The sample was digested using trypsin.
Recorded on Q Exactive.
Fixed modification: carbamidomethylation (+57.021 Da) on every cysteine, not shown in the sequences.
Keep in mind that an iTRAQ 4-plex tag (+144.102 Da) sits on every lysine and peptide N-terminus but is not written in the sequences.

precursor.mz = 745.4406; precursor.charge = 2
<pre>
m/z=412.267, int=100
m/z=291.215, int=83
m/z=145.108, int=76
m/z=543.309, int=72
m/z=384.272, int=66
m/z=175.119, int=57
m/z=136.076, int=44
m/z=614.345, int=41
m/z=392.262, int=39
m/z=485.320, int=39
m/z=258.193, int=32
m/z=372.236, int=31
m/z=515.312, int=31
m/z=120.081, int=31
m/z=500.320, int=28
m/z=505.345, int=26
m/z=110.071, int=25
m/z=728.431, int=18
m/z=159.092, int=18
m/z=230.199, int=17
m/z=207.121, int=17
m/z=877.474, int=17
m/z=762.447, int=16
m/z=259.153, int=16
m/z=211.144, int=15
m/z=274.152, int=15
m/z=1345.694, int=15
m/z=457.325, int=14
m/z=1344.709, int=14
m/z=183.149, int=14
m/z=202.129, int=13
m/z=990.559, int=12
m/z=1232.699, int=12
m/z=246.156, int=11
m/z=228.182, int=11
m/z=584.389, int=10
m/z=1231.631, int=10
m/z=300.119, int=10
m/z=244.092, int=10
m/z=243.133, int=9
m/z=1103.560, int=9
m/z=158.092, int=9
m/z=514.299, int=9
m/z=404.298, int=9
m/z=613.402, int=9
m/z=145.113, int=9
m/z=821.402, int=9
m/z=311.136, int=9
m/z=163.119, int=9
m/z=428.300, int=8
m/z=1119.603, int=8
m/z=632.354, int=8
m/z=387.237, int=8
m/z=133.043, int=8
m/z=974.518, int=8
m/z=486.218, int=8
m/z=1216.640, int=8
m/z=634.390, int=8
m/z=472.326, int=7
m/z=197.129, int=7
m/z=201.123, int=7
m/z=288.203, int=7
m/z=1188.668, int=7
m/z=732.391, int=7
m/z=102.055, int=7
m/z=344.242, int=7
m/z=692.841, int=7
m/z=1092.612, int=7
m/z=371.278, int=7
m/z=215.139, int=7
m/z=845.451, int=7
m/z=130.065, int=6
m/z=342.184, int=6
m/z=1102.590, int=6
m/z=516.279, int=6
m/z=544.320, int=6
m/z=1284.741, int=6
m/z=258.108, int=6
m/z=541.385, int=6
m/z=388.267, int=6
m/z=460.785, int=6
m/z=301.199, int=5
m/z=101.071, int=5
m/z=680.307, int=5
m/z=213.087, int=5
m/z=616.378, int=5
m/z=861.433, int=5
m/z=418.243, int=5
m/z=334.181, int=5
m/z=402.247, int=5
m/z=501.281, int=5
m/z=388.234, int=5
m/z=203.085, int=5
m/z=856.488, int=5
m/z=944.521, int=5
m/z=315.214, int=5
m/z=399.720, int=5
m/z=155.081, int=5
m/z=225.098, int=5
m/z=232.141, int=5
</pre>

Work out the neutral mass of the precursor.
Evaluating 2 × (m/z − 1.00728) gives 1488.867 Da.

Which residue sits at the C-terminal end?
K, lysine.

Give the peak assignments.
291.215 y1+
392.262 y2+
505.345 y3+
634.390 y4+
762.447 y5+
877.474 y6+
990.559 y7+
1119.603 y8+
258.193 b1+
371.278 b2+
500.320 b3+
613.402 b4+
728.431 b5+
856.488 b6+
616.378 y4-H2O+
230.199 a1+
472.326 a3+
486.218 internal-ELDQ
101.071 imm. Q
102.055 imm. E
145.108 cleaved tag

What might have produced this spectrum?
ILELDQELTK
Estimated confidence: secure

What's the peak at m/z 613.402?
The signal at m/z 613.402 is annotated b4+: the first 4 residues (ILEL), charge 1+.

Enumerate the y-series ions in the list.
y1, y2, y3, y4, y5, y6, y7 and y8.

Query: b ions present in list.
b1, b2, b3, b4, b5 and b6.

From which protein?
DNA repair protein RAD50 (Rad50, P70388), residues 474 to 483.